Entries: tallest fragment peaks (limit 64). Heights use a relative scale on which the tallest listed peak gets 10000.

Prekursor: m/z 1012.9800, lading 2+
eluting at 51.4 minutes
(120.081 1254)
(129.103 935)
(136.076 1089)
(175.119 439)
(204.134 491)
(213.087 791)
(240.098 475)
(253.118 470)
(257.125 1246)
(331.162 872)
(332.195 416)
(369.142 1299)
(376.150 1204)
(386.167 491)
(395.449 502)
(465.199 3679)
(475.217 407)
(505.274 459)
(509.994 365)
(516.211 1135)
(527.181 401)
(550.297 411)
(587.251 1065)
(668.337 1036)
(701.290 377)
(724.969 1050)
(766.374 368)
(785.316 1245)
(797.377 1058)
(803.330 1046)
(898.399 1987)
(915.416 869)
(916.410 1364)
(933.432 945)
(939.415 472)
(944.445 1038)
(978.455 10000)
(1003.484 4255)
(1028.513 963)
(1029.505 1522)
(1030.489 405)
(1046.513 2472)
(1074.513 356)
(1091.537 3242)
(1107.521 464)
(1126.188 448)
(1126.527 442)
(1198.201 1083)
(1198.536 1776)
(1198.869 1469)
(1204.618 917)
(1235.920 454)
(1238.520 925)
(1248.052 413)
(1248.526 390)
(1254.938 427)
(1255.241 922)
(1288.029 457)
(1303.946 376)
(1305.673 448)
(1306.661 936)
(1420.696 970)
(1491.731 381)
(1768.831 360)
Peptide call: QQEFADTLLPDSEAFQGK selected as M+1 (highly likely)
Modified residues: none; Monoisotopic mass: 2022.9535 Da; Cleavages seen: 12 of 17; Order not fixed by the main ion series: P10-D11, S12-E13, A14-F15, G17-K18
Fragment assignments:
120.081  imm. F
129.103  y1-H2O
204.134  y2
213.087  int(PD)
240.098  b2-NH3
257.125  b2
332.195  y3
369.142  b3-NH3
386.167  b3
516.211  b4-NH3
550.297  y5
587.251  b5-NH3
701.290  b6-H2O
766.374  y7
803.330  b7-NH3
915.416  b8-H2O
916.410  b8-NH3
933.432  b8
978.455  y9
1003.484  parent-H2O(2+)
1028.513  b9-H2O
1046.513  b9
1074.513  y10-NH3
1091.537  y10
1204.618  y11
1305.673  y12
1420.696  y13
1491.731  y14

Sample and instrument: Derived from Homo sapiens. Cleaved with trypsin. Fragment ions were generated by HCD.